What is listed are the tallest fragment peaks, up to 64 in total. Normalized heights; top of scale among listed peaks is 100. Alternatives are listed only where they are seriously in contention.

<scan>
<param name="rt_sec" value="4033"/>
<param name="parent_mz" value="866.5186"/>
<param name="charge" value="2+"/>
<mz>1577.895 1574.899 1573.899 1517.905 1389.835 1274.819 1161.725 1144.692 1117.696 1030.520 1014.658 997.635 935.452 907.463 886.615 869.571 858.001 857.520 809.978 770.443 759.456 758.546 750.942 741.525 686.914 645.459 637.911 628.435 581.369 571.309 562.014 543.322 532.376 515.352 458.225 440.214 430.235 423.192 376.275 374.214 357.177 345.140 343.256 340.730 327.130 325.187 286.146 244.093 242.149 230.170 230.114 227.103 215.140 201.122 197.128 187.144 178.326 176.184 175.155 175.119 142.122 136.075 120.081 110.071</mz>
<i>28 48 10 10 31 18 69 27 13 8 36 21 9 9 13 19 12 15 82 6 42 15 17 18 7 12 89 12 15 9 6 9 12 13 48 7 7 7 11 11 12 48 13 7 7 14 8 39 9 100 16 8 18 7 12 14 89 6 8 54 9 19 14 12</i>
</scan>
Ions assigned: 230.17 [whole tag], 637.91 [y8 2+], 809.98 [y11 2+], 1161.73 [y7], 175.12 [y1], 345.14 [int(TQD)], 458.23 [b4], 759.46 [y10 2+], 244.09 [int(QD)], 1014.66 [y6], 1389.84 [y9], 1144.69 [y7-NH3], 997.64 [y6-NH3], 869.57 [y5-NH3], 215.14 [b2], 741.53 [y4-NH3], 1274.82 [y8], 750.94 [y10-NH3 2+], 230.11 [int(TQ)], 758.55 [y4], 857.52 [p-H2O 2+], 581.37 [y7 2+], 120.08 [immonium F], 325.19 [b3-H2O], 187.14 [a2], 886.62 [y5], 515.35 [y2-NH3], 645.46 [y3], 357.18 [int(QDI)], 197.13 [b2-H2O], 532.38 [y2], 628.44 [y3-NH3], 858.00 [p-NH3 2+], 1517.91 [y10], 571.31 [b5], 242.15 [int(QL)], 327.13 [int(TQD-H2O)], 440.21 [b4-H2O], 686.91 [y9-NH3 2+]
Interpretation: ITQDIFQQLLK(+229.16)R
Assignment confidence: 0.99
Modified residues: a TMT 6/10/11-plex tag on K11
Molecular formula: C76[13C]4H135N20[15N]O21
Theoretical neutral mass: 1731.0246 Da
Error: -1.1 ppm
Share of listed intensity explained: 74%
Cleavages seen: 11 of 11
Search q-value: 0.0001
Taxon: Homo sapiens
Order taken from the database: none

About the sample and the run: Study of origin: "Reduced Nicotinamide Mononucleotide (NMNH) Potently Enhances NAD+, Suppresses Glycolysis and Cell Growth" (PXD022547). Sample from Homo sapiens. Sample conditions: material: cultured cells. Enzyme used for proteolysis: trypsin. How were the spectra acquired? On Orbitrap Fusion Lumos, using HCD.